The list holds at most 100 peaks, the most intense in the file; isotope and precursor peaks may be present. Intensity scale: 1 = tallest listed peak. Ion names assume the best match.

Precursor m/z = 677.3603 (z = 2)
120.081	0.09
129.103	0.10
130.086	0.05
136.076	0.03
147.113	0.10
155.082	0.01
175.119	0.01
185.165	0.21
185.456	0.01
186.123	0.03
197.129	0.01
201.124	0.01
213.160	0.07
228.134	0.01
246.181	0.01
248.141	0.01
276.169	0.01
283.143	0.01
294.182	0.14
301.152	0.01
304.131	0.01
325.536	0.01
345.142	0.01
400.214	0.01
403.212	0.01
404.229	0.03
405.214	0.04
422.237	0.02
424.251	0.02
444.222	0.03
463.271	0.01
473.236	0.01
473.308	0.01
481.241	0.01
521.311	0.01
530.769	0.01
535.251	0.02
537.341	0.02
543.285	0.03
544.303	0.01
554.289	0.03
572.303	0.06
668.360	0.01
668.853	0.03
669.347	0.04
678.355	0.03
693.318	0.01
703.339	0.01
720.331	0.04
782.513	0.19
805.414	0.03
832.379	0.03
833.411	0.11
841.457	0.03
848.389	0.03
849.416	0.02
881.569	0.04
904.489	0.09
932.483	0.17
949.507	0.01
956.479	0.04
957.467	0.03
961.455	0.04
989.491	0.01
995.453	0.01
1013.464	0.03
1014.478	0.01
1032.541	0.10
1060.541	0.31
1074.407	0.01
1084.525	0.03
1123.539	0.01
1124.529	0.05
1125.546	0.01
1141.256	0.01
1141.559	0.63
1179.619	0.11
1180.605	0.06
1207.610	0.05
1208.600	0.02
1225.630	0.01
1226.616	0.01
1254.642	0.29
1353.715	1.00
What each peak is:
ion	m/z
y1	147.113
y2	294.182
y3	422.237
y4	521.311
y8	956.479
y9	1084.525
y10	1141.559
y11	1254.642
b2	213.160
b5	535.251
b7	720.331
b8	833.411
b9	932.483
b10	1060.541
b11	1207.610
y1-H2O	129.103
y1-NH3	130.086
y2-H2O	276.169
y3-H2O	404.229
y3-NH3	405.214
y10-H2O	1123.539
y10-NH3	1124.529
a2	185.165
a8	805.414
a9	904.489
a10	1032.541
a11	1179.619
precursor-H2O 2+	668.360
precursor-NH3 2+	668.853
precursor	1353.715
internal VQ	228.134
F immonium	120.081
Best match: VLGQDNAIVQFK, carrying a sodium ion in place of a proton (+21.982 Da) at an undetermined site
ID confidence: good

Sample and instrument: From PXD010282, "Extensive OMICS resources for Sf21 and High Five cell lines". Species in the dataset: Spodoptera frugiperda and Trichoplusia ni. Sample conditions: strain: High Five; material: cells; extract: tryptic peptides, high pH reversed-phase prefractionated; method: MaxQuant Andromeda peak list, HCD FTMS. enzyme=trypsin. Note that fragments of known charge are reported as if singly charged.